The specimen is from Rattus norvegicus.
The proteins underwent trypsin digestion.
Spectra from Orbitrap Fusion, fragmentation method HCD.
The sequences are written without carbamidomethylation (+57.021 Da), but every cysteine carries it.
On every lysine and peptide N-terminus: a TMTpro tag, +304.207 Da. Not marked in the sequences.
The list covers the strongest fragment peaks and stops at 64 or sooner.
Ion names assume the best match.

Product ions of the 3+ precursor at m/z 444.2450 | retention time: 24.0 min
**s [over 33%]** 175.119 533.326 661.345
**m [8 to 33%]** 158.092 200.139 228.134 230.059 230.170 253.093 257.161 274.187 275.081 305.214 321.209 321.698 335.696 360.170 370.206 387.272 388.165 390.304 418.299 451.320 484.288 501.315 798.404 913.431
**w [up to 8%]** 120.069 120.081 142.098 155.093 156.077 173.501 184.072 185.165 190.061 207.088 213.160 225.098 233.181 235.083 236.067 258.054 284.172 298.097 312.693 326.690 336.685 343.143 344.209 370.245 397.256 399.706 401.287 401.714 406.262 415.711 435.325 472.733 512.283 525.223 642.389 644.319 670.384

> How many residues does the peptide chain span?
Residue count: 8.

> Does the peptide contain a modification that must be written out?
None to report.

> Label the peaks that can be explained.
175.119 y1, 274.187 y2, 387.272 y3, 501.315 y4, 661.345 y5, 798.404 y6, 399.706 y6^2, 913.431 y7, 418.299 b1, 533.326 b2, 670.384 b3, 335.696 b3^2, 415.711 b4^2, 472.733 b5^2, 158.092 y1-NH3, 257.161 y2-NH3, 370.245 y3-NH3, 484.288 y4-NH3, 644.319 y5-NH3, 326.690 b3-H2O^2, 390.304 a1, 642.389 a3, 185.165 IV-CO internal, 200.139 NI-CO internal, 213.160 IV internal, 225.098 DH-CO internal, 228.134 NI internal, 253.093 DH internal, 275.081 CN internal, 298.097 HC internal, 388.165 CNI internal, 525.223 HCNI internal, 305.214 intact tag

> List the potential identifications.
LDHCNIVR
Estimated probability: 0.99

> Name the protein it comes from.
Glycogen synthase kinase-3 alpha (Gsk3a, P18265), residues 167 to 174; the same sequence is also encoded elsewhere (other genes: 1).

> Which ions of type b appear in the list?
b1, b2, b3, b4 and b5.

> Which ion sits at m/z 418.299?
Peak m/z 418.299 -> b1: the first residue (L), charge 1+.